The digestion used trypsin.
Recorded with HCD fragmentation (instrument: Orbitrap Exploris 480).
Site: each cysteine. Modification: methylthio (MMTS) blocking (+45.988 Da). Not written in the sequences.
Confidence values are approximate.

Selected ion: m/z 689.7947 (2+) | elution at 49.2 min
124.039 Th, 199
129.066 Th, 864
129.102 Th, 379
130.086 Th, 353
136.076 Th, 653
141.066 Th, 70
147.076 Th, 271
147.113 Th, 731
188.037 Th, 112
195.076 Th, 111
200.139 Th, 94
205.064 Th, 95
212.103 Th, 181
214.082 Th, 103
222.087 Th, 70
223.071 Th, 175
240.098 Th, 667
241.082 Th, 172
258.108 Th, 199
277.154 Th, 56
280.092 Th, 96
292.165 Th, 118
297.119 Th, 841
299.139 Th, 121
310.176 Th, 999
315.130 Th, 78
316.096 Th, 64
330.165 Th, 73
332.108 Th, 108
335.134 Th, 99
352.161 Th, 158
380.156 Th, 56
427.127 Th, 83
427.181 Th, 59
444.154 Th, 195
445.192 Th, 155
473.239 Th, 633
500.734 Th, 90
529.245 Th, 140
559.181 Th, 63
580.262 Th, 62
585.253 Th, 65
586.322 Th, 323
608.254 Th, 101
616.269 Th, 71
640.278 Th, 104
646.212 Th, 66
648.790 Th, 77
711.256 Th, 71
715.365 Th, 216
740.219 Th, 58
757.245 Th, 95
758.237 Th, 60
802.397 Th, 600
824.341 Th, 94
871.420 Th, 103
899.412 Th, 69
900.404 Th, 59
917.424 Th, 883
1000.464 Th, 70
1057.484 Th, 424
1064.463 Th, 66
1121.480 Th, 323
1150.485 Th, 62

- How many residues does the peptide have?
  The peptide has 11 residues.

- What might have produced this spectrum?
  EQGM(ox)N(deam)SELYYK
Confidence: 99%

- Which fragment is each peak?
  147.11	y1
310.18	y2
473.24	y3
586.32	y4
715.37	y5
802.40	y6
917.42	y7
1064.46	y8
1121.48	y9
258.11	b2
315.13	b3
129.10	y1-H2O
130.09	y1-NH3
292.17	y2-H2O
899.41	y7-H2O
900.40	y7-NH3
1000.46	y8-CH4SO
1057.48	y9-CH4SO
616.27	y10-H2O^2
240.10	b2-H2O
241.08	b2-NH3
297.12	b3-H2O
444.15	b4-H2O
559.18	b5-H2O
646.21	b6-H2O
205.06	int(GM(ox))
277.15	int(LY)
330.17	int(SEL)
332.11	int(N(deam)SE)
445.19	int(N(deam)SEL)
136.08	immonium Y

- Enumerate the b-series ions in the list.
  b2 and b3.